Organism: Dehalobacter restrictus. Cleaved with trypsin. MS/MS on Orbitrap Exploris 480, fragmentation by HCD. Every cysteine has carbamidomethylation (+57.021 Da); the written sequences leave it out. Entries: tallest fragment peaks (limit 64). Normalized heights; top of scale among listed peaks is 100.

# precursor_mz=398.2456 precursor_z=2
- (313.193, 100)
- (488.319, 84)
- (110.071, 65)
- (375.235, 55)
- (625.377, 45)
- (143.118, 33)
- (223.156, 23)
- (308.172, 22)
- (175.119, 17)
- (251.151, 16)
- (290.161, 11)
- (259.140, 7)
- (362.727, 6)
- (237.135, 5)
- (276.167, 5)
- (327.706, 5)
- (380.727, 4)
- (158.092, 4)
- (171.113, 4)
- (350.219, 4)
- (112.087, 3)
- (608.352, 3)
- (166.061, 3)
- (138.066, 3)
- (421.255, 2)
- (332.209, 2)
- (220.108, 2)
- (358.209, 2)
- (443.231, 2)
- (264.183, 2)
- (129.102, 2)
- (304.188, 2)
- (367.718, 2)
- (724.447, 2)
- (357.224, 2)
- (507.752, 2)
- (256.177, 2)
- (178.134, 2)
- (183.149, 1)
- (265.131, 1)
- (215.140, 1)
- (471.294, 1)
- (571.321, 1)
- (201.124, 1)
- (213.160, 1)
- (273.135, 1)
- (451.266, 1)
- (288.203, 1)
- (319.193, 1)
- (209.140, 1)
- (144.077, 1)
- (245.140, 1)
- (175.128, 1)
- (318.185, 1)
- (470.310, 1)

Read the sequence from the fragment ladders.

The precursor m/z of 398.2456 at charge 2+ translates to a neutral mass of 794.477 Da.

y series, read from the C-terminus, starting from water plus a proton (19.018):
y1 175.119: +156.101 = R
y2 276.167: +101.048 = T
y3 375.235: +99.068 = V
y4 488.319: +113.084 = L/I
y5 625.377: +137.058 = H
y6 724.447: +99.070 = V
Gap between the last y ion and the whole peptide (MH+): 71.04 = A

Reading from the N-terminal end, the b series starts at a proton (1.007):
b2 171.113: +170.106 = a gap consistent with A + V, or G + L/I
b3 308.172: +137.059 = H
b4 421.255: +113.083 = L/I
Subtract the last b ion from the whole peptide (MH+, less water): 356.22 = a gap that this step does not resolve

matched_peptide = AVHIVTR; calculated_mass = 794.476 Da. Note that the steps do not separate L from I.

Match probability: 0.99
Identified fragments: 175.119 (y1) | 276.167 (y2) | 375.235 (y3) | 488.319 (y4) | 625.377 (y5) | 313.193 (y5 2+) | 724.447 (y6) | 362.727 (y6 2+) | 171.113 (b2) | 308.172 (b3) | 421.255 (b4) | 158.092 (y1-NH3) | 259.140 (y2-NH3) | 357.224 (y3-H2O) | 358.209 (y3-NH3) | 470.310 (y4-H2O) | 471.294 (y4-NH3) | 608.352 (y5-NH3) | 304.188 (y5-H2O 2+) | 290.161 (b3-H2O) | 143.118 (a2) | 201.124 (int VT) | 209.140 (int VH-CO) | 213.160 (int IV) | 223.156 (int HI-CO) | 237.135 (int VH) | 251.151 (int HI) | 350.219 (int VHI) | 451.266 (int HIVT) | 110.071 (imm(H)) | 112.087 (imm(R-NH3))